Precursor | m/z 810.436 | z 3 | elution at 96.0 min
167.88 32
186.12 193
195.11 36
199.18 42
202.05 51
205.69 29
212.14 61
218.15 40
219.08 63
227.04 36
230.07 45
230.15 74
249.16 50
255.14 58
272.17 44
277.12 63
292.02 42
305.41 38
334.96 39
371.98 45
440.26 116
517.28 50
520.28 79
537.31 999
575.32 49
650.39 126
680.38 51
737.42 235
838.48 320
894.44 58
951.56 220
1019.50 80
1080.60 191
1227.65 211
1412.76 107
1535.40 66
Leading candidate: AM(+15.99)TKDNNLLGKFELTSIPPAPR, 99%
Modified residues: oxidation on M2
Formula: C107H177N29O33S
Calculated mass: 2428.2784 Da
Matched intensity: 80%
Backbone bonds with an ion: 11 of 21
Protein match: Heat shock 70 kDa protein cognate 4 (A0A8R2A6W2)
Precursor neutral mass: 2428.286 Da
Residues whose order the peaks leave open: A1-M2, T3-L9, G10-K11, P19-A20, P21-R22
Peak assignments:
186.12: GK internal
195.11: PP internal
212.14: TK-H2O internal
219.08: b2+
230.07: DN internal
230.15: TK internal
255.14: y2-NH3+
272.17: y2+
277.12: FE internal
440.26: y4+
520.28: y5-NH3+
537.31: y5+
650.39: y6+
737.42: y7+
838.48: y8+
951.56: y9+
1080.60: y10+
1227.65: y11+
1412.76: y13+

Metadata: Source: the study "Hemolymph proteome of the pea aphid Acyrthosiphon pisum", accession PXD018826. Origin (species): Acyrthosiphon pisum. Sample details: strain: LL01; material: hemolymph; extract: hemolymph supernatant, 2D gel spot, trypsin digest; fraction: 2D gel spot 7. Protease used: trypsin. Which instrument? Q Exactive.